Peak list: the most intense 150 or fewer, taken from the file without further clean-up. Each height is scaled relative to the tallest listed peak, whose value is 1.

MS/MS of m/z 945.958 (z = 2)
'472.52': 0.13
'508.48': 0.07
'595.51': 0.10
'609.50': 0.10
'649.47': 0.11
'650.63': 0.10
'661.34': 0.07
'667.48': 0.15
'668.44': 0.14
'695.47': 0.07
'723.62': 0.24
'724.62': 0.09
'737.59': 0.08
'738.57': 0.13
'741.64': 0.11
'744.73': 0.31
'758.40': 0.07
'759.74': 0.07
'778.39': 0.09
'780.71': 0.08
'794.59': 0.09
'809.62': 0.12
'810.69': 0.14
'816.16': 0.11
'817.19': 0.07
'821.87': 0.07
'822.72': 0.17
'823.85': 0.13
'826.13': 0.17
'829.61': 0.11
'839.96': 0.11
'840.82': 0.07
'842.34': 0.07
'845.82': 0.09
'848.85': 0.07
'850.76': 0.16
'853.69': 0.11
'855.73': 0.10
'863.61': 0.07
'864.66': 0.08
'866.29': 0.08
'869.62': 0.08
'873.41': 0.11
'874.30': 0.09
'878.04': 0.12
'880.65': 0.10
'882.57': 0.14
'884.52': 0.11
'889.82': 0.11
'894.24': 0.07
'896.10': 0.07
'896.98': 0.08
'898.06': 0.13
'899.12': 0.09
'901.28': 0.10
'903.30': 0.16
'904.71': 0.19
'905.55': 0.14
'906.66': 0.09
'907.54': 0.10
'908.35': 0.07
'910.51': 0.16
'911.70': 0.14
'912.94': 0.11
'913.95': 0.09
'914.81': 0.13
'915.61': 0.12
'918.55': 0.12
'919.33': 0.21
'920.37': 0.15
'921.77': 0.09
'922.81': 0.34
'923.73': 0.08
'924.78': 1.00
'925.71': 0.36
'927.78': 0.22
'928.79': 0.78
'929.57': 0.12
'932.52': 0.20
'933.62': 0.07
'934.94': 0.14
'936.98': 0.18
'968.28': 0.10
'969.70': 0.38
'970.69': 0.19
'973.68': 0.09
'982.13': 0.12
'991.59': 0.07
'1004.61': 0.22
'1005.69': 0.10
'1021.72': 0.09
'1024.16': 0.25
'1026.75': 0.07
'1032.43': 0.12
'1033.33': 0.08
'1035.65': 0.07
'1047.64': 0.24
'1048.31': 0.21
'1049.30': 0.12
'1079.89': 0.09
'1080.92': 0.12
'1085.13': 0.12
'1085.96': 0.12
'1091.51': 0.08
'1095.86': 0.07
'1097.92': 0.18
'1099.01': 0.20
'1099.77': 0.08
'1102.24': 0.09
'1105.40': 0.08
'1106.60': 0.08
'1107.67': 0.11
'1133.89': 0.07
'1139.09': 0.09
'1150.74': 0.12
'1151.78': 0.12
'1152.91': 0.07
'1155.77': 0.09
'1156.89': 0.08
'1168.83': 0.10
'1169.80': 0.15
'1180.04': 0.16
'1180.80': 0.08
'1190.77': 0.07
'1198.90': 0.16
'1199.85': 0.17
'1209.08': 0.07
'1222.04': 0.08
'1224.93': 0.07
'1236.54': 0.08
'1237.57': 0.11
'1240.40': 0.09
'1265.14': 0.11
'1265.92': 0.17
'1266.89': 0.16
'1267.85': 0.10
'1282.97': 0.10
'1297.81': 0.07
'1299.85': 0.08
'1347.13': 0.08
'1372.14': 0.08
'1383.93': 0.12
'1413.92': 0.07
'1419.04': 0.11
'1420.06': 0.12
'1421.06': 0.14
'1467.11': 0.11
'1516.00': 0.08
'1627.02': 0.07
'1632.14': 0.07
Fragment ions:
508.48  y4
595.51  y5
723.62  y6
822.72  y7
969.70  y8
1097.92  y9
1198.90  y10
1299.85  y11
1413.92  y12
794.59  b8
1168.83  b11
1150.74  b11-H2O
1627.02  b15-NH3
724.62  y6 isotope
970.69  y8 isotope
Best candidate: SSSDTNTTQFVQSFITK - confident
PTMs: none
Calculated monoisotopic mass: 1889.9007 Da
Share of listed intensity explained: 11%
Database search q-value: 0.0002
Measured neutral mass: 1889.901 Da
Residues the ladder does not order: S1-T5, F14-K17

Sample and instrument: The sample material stems from Selaginella moellendorffii. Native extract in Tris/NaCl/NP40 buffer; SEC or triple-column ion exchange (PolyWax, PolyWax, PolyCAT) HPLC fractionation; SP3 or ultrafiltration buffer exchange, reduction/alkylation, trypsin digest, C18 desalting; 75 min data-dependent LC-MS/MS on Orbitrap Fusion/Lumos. For digestion, trypsin was used. Tandem mass spectra were obtained on Orbitrap Fusion Lumos. The fragment scans are low resolution (about ±0.5 m/z).